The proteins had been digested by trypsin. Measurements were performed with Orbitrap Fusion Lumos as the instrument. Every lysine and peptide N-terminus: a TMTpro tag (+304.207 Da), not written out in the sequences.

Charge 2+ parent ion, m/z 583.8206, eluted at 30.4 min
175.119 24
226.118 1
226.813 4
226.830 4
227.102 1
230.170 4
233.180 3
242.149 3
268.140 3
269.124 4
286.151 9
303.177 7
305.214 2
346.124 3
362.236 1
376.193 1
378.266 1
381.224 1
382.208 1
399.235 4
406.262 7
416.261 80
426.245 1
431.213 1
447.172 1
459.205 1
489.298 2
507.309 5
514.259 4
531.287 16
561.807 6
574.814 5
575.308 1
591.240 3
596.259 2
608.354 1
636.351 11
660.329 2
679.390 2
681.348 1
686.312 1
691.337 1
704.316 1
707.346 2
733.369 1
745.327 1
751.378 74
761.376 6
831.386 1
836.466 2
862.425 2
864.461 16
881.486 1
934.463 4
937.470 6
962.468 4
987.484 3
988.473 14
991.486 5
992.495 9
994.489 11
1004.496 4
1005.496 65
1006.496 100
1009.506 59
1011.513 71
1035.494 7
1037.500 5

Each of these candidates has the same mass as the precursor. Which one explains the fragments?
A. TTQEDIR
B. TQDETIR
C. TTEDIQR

C, peptide TTEDIQR. Match counts for b and y ions: 5 for A, 3 for B and 11 for C.

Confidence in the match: very strong
Peak annotations:
mz,ion
175.119,y1
286.151,y2-NH3
303.177,y2
305.214,cleaved tag
346.124,int TED
378.266,a1
399.235,y3-NH3
406.262,b1
416.261,y3
459.205,int TEDI
489.298,b2-H2O
507.309,b2
514.259,y4-NH3
531.287,y4
574.814,precursor-H2O 2+
575.308,precursor-NH3 2+
608.354,a3
636.351,b3
660.329,y5
733.369,b4-H2O
751.378,b4
761.376,y6
836.466,a5
864.461,b5